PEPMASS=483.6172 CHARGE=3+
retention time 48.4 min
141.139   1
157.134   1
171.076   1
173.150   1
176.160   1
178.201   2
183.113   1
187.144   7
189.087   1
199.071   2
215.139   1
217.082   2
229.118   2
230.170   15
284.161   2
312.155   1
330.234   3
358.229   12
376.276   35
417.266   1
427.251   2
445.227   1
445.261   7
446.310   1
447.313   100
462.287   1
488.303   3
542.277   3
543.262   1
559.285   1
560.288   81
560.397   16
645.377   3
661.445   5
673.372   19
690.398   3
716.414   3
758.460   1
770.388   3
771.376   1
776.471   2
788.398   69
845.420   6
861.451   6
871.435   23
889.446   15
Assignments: 376.276 [y1 +K(tmt)], 447.313 [y2 +A], 560.397 [y3 +L], 661.445 [y4 +T], 776.471 [y5 +D], 358.229 [b1 +(tmt)-Q], 445.261 [b2 +S], 560.288 [b3 +D], 673.372 [b4 +L], 788.398 [b5 +D], 889.446 [b6 +T], 758.460 [y5-H2O], 427.251 [b2-H2O], 542.277 [b3-H2O], 543.262 [b3-NH3], 770.388 [b5-H2O], 771.376 [b5-NH3], 871.435 [b6-H2O], 330.234 [a1], 417.266 [a2], 645.377 [a4], 861.451 [a6], 187.144 [int. TL-CO], 189.087 [int. DT-CO], 199.071 [int. DT-H2O], 215.139 [int. TL], 217.082 [int. DT], 229.118 [int. DL], 230.170 [whole tag]
Peptide call: (tmt)-QSDLDTLAK(tmt)
Match confidence: 99%
Not ruled out: n/a
PTMs: a TMT 6/10/11-plex tag on the N-terminus and a TMT 6/10/11-plex tag on K9
Calculated monoisotopic mass: 1447.8288 Da
Error: +0.7 ppm
Matched intensity: 93%
Bonds covered: 8 of 8
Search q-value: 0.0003
Precursor neutral mass: 1447.830 Da
Residues the ladder does not order: none

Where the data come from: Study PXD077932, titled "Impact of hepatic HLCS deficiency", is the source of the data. Source species: Mus musculus. Conditions of this sample: run type: fraction series; material: liver; genotype: Hlcs floxed; time: 24 h fasted; tmt mix: eGFP-injected control and iCre-injected Hlcs liver knockout; fraction: 15. The proteins were cleaved with trypsin. The instrument was Orbitrap Fusion Lumos, and the fragmentation method was HCD.